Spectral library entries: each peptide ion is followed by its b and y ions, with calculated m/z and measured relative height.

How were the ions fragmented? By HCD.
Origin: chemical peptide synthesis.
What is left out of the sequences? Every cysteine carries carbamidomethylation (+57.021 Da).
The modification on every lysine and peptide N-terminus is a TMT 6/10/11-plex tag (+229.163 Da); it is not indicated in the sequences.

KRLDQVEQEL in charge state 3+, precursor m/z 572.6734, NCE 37
132.1019	310	y1
261.1445	20	y2
372.2682	20	b2++
428.8103	20	b3++
486.3238	679	b4++
550.3530	340	b5++
599.8873	210	b6++
664.4086	999	b7++
728.4378	490	b8++
792.9591	210	b9++
1327.8098	20	b7

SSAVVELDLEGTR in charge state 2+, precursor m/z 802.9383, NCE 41
175.1190	370	y1
276.1666	50	y2
317.2022	210	b1
333.1881	569	y3
404.2343	270	b2
462.2307	70	y4
475.2714	579	b3
574.3398	739	b4
575.3148	999	y5
673.4082	390	b5
690.3417	70	y6
802.4508	440	b6
803.4258	490	y7
915.5349	70	b7
932.4683	100	y8
1030.5618	410	b8
1031.5367	210	y9
1130.6052	80	y10
1143.6459	40	b9
1201.6423	60	y11
1272.6885	10	b10
1288.6743	80	y12
1430.7576	50	b12

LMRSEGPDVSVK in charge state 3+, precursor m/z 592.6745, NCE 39
315.7016	80	b3++
343.2543	70	b1
359.2176	30	b4++
376.2757	390	y1
423.7389	160	b5++
437.2658	10	y6++
452.2496	60	b6++
474.2948	40	b2
475.3441	190	y2
500.7760	30	b7++
558.2895	999	b8++
562.3762	390	y3
607.8237	60	b9++
630.3959	10	b3
651.3397	110	b10++
661.4446	320	y4
700.8739	30	b11++
717.3846	30	y11++
776.4716	50	y5
846.4705	20	b5
873.5243	40	y6
903.4919	10	b6
930.5458	50	y7
1115.5717	50	b8

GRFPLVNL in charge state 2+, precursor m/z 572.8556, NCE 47
132.1019	444	y1
246.1448	333	y2
287.1917	166	b1
344.2106	832	b4++
345.2133	55	y3
400.7527	999	b5++
443.2928	500	b2
450.2869	333	b6++
507.3083	166	b7++
555.3501	166	y5
590.3612	111	b3
687.4139	166	b4
800.4980	388	b5